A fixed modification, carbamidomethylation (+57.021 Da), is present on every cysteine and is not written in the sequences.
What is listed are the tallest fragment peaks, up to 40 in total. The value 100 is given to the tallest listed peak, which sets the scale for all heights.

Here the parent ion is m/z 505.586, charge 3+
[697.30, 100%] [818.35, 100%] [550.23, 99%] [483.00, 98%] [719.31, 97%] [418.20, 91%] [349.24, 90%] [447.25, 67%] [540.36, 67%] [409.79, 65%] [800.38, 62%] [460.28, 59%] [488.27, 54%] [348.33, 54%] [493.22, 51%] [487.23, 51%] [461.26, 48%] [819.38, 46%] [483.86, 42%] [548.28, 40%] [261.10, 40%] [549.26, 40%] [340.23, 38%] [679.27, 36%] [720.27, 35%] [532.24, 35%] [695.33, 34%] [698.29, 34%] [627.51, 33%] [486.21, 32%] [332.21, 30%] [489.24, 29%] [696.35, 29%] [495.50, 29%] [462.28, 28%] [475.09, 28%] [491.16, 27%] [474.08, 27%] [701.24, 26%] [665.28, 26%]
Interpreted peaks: 261.10 [b2]; 349.24 [y6 2+]; 409.79 [b7 2+]; 418.20 [y3-H2O]; 474.08 [b8-H2O 2+]; 493.22 [y4]; 532.24 [y5-H2O]; 540.36 [b10 2+]; 550.23 [y5]; 697.30 [y6]; 698.29 [y6 isotope]; 701.24 [y12 2+ or b6-H2O]; 719.31 [b6]; 720.27 [b6 isotope]; 818.35 [b7]; 819.38 [b7 isotope]
Candidates:
#1 LFTIDEVFGGW(+31.99)AK	0.85
Mods: dioxidation on W11 | Calculated monoisotopic mass: 1513.7453 Da | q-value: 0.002 | Observed mass: 1513.736 Da | Residues whose order the peaks leave open: L1-F2, T3-E6, W11-K13

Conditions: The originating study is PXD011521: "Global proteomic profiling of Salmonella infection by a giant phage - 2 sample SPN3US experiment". Enzyme: trypsin. Acquired on LTQ Orbitrap Velos. Expect fragment mass errors of up to 0.5 m/z.